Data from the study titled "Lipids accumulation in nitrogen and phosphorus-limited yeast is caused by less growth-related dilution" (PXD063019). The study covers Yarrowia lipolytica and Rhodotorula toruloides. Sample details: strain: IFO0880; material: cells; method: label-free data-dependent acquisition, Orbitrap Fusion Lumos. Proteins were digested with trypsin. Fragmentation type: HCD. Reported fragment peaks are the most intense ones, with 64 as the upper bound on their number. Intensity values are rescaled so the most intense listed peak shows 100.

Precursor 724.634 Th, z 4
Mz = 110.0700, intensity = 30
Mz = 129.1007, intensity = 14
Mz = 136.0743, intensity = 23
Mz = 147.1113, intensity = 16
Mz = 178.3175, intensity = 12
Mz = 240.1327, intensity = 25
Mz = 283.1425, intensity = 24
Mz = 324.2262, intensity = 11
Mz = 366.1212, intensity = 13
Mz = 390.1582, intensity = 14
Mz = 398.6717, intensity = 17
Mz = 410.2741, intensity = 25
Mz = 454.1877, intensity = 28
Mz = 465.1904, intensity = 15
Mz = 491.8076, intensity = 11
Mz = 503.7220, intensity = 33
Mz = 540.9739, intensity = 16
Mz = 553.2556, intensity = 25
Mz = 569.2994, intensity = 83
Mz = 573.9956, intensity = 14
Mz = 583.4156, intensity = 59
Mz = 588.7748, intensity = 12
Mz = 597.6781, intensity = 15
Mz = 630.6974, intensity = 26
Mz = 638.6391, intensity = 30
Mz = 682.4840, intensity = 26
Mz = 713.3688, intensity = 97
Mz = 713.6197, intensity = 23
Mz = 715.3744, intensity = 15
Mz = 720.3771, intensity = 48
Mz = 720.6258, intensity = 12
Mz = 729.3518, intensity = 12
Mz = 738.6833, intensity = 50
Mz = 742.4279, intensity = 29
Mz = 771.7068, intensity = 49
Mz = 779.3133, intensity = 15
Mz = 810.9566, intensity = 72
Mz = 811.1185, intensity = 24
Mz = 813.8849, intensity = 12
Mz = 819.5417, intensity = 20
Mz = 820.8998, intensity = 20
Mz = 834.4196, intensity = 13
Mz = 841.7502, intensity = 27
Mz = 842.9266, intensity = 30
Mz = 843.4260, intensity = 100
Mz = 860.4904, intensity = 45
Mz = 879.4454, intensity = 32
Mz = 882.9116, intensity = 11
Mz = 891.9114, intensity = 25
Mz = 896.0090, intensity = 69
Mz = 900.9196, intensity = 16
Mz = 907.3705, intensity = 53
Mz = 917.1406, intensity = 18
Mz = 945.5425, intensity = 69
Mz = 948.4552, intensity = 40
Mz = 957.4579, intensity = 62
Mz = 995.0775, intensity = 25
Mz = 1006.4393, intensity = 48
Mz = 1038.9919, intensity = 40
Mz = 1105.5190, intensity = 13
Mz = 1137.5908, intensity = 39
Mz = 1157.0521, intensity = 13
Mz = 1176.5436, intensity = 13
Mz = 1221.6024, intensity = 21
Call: C(nem)HVANEQVVAVHDVSSLYHVPLLLK
Posterior probability: 0.99
Alternatives: none
Modifications: N-ethylmaleimide on C1 | Calculated monoisotopic mass: 2894.5113 Da | Precursor neutral mass: 2894.507 Da | Cleavage: one end was not made by the enzyme | Order taken from the database: C1-H2, A4-E6, D13-V14, P21-L22
Peak assignments: immonium H = 110.07 | y1-H2O = 129.10 | immonium Y = 136.07 | y1 = 147.11 | PLL internal = 324.23 | b2 = 366.12 | b6 2+ = 390.16 | y7 2+ = 410.27 | b7 2+ = 454.19 | b3 = 465.19 | y8 2+ = 491.81 | b8 2+ = 503.72 | y14 3+ = 540.97 | b9 2+ = 553.26 | y15 3+ = 574.00 | y5 = 583.42 | b10 2+ = 588.77 | y16 3+ = 597.68 | y17 3+ = 630.70 | b17 3+ = 638.64 | y6 = 682.48 | prec-NH3 4+ = 720.38 | prec-NH3 4+ iso1 = 720.63 | b19 3+ = 738.68 | y13 2+ = 742.43 | b20 3+ = 771.71 | b6 = 779.31 | y14 2+ = 810.96 | y22 3+ = 811.12 | b14 2+ = 813.88 | y7 = 819.54 | b22 3+ = 841.75 | y15 2+ = 860.49 | b23 3+ = 879.45 | b16-H2O 2+ = 891.91 | y16 2+ = 896.01 | b16 2+ = 900.92 | b7 = 907.37 | b24 3+ = 917.14 | y17 2+ = 945.54 | b17-H2O 2+ = 948.46 | b17 2+ = 957.46 | y18 2+ = 995.08 | b8 = 1006.44 | b18 2+ = 1038.99 | b20 2+ = 1157.05 | b10 = 1176.54